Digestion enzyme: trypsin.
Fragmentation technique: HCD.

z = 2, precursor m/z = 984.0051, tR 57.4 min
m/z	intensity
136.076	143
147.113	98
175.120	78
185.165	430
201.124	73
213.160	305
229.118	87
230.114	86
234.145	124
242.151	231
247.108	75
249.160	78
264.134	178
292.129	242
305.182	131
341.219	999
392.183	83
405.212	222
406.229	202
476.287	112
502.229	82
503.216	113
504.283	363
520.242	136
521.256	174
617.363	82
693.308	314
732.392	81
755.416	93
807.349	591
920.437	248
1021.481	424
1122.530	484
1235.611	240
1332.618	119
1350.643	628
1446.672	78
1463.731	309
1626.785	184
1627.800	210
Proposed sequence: VIQYIDLTTLNGDDTASK (0.99)
Elemental formula: C85H139N21O32 | Intensity explained: 92% | Bond coverage: 15 of 17 | Observed mass: 1965.996 Da
Peak annotations:
136.076  imm. Y
147.113  y1+
185.165  a2+
201.124  internal ID-CO
213.160  b2+
229.118  internal ID
234.145  y2+
242.151  internal IQ
264.134  internal QY-CO
292.129  internal QY
305.182  y3+
341.219  b3+
392.183  internal YID
405.212  internal IQY
406.229  y4+
476.287  a4+
504.283  b4+
520.242  internal QYID
521.256  y5+
617.363  b5+
693.308  y7+
732.392  b6+
807.349  y8+
920.437  y9+
1021.481  y10+
1122.530  y11+
1235.611  y12+
1332.618  y13-H2O+
1350.643  y13+
1463.731  y14+
1626.785  y15+
1627.800  y15+ isotope